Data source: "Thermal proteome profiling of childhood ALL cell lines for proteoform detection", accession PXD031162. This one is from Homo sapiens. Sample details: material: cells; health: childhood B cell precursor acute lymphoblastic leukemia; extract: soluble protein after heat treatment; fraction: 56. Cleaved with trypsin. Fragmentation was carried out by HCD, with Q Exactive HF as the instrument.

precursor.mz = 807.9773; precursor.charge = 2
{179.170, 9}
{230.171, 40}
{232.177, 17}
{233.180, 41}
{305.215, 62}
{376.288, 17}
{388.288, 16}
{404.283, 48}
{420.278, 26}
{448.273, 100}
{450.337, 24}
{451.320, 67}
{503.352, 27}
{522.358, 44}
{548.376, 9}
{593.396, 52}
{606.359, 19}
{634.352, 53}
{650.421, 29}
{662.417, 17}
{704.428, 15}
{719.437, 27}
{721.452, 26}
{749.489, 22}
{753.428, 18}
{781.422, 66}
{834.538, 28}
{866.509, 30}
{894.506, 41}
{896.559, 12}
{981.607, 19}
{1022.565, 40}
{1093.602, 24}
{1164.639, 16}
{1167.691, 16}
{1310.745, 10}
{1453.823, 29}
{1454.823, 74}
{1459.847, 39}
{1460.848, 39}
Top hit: (+304.21)-E(+14.02)WFLQAAK(+304.21)
Conf.: probable, 90%
PTMs: a TMTpro tag on the N-terminus, methylation on E1 and a TMTpro tag on K8 | Elemental formula: C65[13C]14H121N13[15N]4O18 | Bond coverage: 7 of 7 | Source protein: Glucose-6-phosphate isomerase (GPI, P06744) | Residues the ladder does not order: none
Assignments: y1 451.320, y2 522.358, y3 593.396, y4 721.452, y5 834.538, y6 981.607, y7 1167.691, b1 448.273, b2 634.352, b3 781.422, b4 894.506, b5 1022.565, b6 1093.602, b7 1164.639, y4-NH3 704.428, a1 420.278, a2 606.359, a3 753.428, a4 866.509, whole tag 305.215